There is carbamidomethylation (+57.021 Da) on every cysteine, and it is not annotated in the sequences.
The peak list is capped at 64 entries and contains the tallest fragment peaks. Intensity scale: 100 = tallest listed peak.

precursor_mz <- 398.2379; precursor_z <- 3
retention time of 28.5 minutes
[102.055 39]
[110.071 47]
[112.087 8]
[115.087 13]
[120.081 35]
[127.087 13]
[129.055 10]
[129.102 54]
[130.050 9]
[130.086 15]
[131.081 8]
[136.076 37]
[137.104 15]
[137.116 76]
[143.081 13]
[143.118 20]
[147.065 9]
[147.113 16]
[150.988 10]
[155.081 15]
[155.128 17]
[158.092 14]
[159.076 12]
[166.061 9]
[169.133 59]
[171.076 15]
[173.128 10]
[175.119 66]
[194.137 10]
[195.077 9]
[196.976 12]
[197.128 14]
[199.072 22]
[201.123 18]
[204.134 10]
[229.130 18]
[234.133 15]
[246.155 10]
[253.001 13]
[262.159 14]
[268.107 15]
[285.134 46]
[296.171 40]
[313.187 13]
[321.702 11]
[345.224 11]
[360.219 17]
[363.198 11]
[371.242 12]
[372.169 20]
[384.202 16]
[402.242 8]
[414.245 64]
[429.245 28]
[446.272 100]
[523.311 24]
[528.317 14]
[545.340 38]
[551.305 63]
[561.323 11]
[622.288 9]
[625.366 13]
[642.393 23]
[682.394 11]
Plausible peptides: {"ASVRHPVTVAR": "firm, 99%"}
Chemical formula: C51H89N19O14; Source protein: Versican core protein (VCAN, P13611); Organism: Homo sapiens; Neutral mass: 1191.692 Da; Order taken from the database: A1-S2, V3-R4
What each peak is: y1 = 175.119 | y2 = 246.155 | y3 = 345.224 | y4 = 446.272 | y5 = 545.340 | y6 = 642.393 | y6 2+ = 321.702 | b2 = 159.076 | b4 = 414.245 | b5 = 551.305 | y1-NH3 = 158.092 | y2-NH3 = 229.130 | y4-NH3 = 429.245 | y5-NH3 = 528.317 | y6-NH3 = 625.366 | y6-NH3 2+ = 313.187 | a2 = 131.081 | a5 = 523.311 | imm H = 110.071 | imm R-NH3 = 112.087

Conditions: Species sampled: Homo sapiens. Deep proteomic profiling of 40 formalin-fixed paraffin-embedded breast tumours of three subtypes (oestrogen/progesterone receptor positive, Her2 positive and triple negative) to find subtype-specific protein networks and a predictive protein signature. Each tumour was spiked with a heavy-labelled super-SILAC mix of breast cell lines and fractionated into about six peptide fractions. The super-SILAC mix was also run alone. Sample conditions: material: breast tumour tissue (FFPE) spiked with super-SILAC mix. Fragmentation: HCD.